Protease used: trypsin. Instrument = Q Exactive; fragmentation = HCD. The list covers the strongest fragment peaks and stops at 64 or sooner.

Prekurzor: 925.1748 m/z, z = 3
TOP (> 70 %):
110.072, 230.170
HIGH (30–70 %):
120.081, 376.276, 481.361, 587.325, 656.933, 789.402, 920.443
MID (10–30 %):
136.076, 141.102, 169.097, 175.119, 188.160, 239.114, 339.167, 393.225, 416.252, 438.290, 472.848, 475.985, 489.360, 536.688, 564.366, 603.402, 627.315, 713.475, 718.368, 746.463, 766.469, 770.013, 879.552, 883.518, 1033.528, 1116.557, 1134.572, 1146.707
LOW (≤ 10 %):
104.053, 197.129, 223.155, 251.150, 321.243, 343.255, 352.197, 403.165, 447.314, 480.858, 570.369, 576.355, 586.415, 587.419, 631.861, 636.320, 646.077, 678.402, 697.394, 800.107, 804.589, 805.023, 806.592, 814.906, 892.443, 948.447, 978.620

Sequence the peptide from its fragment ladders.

The precursor ion (m/z 925.1748, charge 3+) has a neutral mass of 2772.503 Da.

y series from the C-terminal end, starting value H2O + H+ (19.018):
y1 376.276: +357.258 = K(+229.16)
y2 489.360: +113.084 = L/I
y3 603.402: +114.042 = N
y4 766.469: +163.067 = Y
y5 879.552: +113.083 = L/I
y6 978.620: +99.068 = V
y8 1146.707: +168.087 = a gap that could be A + P
From the final y ion to the whole peptide (MH+): 1626.80 = a stretch of undetermined residues

b series, reading in from the N-terminus, initial value a proton (1.007):
b1 343.255: +342.248 = L/I with the terminal +229.16
b3 587.325: +244.070 = a gap that could be D + E, or M(+15.99) + P
b4 718.368: +131.043 = M
b5 789.402: +71.034 = A
b6 920.443: +131.041 = M
b7 1033.528: +113.085 = L/I
b8 1134.572: +101.044 = T

Between the cleavages of b 1134.572 and y 1146.707, by the precursor mass: 493.24 = a stretch of undetermined residues

Together the steps give [TMT6plex]-L<244.070>MAMLT<493.24><168.087>VLYNLK[TMT6plex], with each open stretch written as its mass. Any L could be I.

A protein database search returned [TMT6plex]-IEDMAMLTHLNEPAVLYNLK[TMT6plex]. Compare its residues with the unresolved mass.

244.070 Da is ED, whose residues add up to 244.070.
493.24 Da is HLNE, whose residues add up to 493.228.
168.087 Da is PA, whose residues add up to 168.090.
The peptide's calculated mass is 2772.496 Da.

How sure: very high
Peak annotations:
104.053: imm(M)
110.072: imm(H)
136.076: imm(Y)
141.102: int. PA-28
169.097: int. PA
223.155: int. HL-28
230.170: intact tag
239.114: int. TH
251.150: int. HL
343.255: b1
352.197: int. LTH
376.276: y1
489.360: y2
587.325: b3
603.402: y3
627.315: b9-18^2
636.320: b9^2
718.368: b4
766.469: y4
789.402: b5
879.552: y5
892.443: a6
920.443: b6
978.620: y6
1033.528: b7
1116.557: b8-18
1134.572: b8
1146.707: y8